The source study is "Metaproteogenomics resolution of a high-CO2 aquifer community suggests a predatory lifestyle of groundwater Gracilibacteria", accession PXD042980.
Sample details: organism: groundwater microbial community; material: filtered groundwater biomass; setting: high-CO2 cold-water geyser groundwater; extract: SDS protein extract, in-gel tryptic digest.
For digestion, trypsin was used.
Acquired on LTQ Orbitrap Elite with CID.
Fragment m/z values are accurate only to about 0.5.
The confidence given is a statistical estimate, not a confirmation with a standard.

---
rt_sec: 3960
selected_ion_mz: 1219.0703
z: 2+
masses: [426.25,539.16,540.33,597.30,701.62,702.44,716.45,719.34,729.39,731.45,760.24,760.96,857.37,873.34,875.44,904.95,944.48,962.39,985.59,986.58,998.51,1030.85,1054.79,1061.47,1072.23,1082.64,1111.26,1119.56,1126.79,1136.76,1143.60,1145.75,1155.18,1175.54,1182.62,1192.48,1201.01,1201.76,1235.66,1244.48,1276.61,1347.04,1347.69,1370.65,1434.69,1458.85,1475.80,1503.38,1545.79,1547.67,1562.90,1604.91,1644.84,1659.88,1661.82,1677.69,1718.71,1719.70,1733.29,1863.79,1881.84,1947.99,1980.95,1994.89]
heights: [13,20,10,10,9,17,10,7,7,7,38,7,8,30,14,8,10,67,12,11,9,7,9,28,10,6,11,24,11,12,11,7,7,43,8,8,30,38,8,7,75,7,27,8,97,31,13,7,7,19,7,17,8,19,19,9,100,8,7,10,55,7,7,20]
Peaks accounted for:
426.25 b4-NH3
539.16 b5-NH3
540.33 y4
597.30 y5
702.44 b6-NH3
719.34 b6
760.24 y6
857.37 y7-H2O
873.34 b9-NH3
875.44 y7
944.48 y8-H2O
962.39 y8
985.59 b10-H2O
1061.47 y9
1119.56 y21++
1143.60 b12-H2O
1155.18 y22++
1175.54 y10
1244.48 b13-H2O
1276.61 y11
1347.69 y12
1434.69 y13
1475.80 b15
1545.79 b16-NH3
1547.67 y14
1562.90 b16
1604.91 y15
1644.84 y16-NH3
1659.88 b17-H2O
1661.82 y16
1677.69 b17
1718.71 y17
1719.70 y17 isotope
1863.79 y18-H2O
1881.84 y18
1980.95 b20-H2O
1994.89 y19
Call: QAGWLYGGGLSATNVSDYGTYEK, 99%
Molecular formula: C109H157N27O37
Calculated mass: 2436.1234 Da
Bond coverage: 18 of 22
Precursor neutral mass: 2436.126 Da